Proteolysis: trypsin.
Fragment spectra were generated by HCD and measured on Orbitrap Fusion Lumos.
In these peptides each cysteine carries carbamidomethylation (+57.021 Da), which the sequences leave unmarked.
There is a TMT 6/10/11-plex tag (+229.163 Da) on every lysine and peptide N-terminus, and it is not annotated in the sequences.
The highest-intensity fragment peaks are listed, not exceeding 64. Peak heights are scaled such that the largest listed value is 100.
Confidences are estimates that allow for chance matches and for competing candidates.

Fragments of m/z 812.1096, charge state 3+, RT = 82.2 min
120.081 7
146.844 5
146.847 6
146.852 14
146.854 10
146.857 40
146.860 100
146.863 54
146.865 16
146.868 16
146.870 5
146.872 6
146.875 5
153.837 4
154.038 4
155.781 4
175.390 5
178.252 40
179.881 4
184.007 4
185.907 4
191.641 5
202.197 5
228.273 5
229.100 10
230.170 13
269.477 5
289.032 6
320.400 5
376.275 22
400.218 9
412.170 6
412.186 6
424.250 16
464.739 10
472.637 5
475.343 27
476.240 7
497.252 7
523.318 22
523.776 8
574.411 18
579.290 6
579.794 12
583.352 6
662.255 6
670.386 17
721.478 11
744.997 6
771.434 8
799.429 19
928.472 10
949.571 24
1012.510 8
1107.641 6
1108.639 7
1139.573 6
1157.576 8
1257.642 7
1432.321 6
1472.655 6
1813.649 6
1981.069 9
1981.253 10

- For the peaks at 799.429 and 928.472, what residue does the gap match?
  Gap 129.043: glutamate (E), residue mass 129.043.

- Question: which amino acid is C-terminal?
  Residue: lysine (K).

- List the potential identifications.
  GHVFEETQVAGTPMFVVK (almost certain, 99%)

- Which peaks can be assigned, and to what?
  120.08 immonium F, 230.17 intact tag, 376.28 y1, 400.22 b5^2+, 424.25 b2, 464.74 b6^2+, 475.34 y2, 523.32 b3, 574.41 y3, 579.29 b8^2+, 670.39 b4, 721.48 y4, 771.43 a5, 799.43 b5, 928.47 b6, 949.57 y6, 1107.64 y8, 1108.64 y8 isotope, 1139.57 b8-H2O, 1157.58 b8

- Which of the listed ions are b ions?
  b2, b3, b4, b5, b6 and b8.